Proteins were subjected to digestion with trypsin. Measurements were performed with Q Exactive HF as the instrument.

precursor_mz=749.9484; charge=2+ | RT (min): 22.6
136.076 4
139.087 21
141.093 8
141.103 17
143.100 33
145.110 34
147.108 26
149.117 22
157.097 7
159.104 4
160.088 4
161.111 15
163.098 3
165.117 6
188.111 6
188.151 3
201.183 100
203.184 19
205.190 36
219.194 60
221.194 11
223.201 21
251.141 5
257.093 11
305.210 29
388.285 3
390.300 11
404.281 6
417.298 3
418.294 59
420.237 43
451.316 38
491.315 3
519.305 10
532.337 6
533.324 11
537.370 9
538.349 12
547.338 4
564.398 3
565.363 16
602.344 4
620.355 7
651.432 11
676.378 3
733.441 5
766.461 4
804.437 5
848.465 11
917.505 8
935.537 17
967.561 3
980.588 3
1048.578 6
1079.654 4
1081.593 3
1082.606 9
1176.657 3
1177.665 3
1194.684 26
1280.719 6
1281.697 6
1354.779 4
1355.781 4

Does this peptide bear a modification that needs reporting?
Yes. Modification list: an iTRAQ 8-plex tag on the N-terminus and an iTRAQ 8-plex tag on K8.

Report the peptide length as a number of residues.
8 residues.

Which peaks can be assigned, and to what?
451.316 (y1); 564.398 (y2); 651.432 (y3); 766.461 (y4); 980.588 (y6); 1079.654 (y7); 420.237 (b1); 519.305 (b2); 620.355 (b3); 733.441 (b4); 848.465 (b5); 1048.578 (b7); 602.344 (b3-H2O); 491.315 (a2); 305.210 (tag ion)

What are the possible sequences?
  (+304.21)-DVTLDSIK(+304.21) (prob. 0.99)

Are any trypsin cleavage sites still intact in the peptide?
Missed sites: 0.

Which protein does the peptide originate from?
Acetyltransferase component of pyruvate dehydrogenase complex (A0A3Q1ESQ8), residues 170 to 177; it is shared, with other genes numbering 1.

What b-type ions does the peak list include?
b1, b2, b3, b4, b5 and b7.

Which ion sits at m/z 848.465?
That's b5 at m/z 848.465, in other words the first 5 residues (DVTLD), charge 1+.